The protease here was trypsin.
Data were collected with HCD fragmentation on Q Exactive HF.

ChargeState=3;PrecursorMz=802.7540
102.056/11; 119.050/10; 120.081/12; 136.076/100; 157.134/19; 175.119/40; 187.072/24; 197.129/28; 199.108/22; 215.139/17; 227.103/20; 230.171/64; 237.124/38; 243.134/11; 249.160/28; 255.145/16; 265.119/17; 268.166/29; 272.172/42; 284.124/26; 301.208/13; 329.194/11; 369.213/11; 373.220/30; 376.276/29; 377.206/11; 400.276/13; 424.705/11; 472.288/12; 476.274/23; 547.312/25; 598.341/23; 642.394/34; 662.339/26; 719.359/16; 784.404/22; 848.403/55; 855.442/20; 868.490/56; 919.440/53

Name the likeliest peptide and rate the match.
[TMT6plex]-M[Oxidation]VADGEAITYLEPEGLVTPR (prob. 0.99)

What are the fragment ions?
E immonium (102.056); Y immonium (136.076); y1 (175.119); internal AD (187.072); internal IT-H2O (197.129); internal TP (199.108); internal IT (215.139); internal EP (227.103); whole tag (230.171); internal TY-CO (237.124); internal LE (243.134); y2-NH3 (255.145); internal TY (265.119); y2 (272.172); internal PEG (284.124); y3 (373.220); b1 (377.206); y4 (472.288); b2 (476.274); b3 (547.312); b4-CH4SO (598.341); y6 (642.394); b4 (662.339); b5 (719.359); b6-CH4SO (784.404); b6 (848.403); b7-CH4SO (855.442); y8 (868.490); b7 (919.440)

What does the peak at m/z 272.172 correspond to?
That's y2 at m/z 272.172, in other words the last 2 residues (PR), charge 1+.

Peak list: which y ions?
y1, y2, y3, y4, y6 and y8.

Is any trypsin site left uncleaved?
No missed cleavages.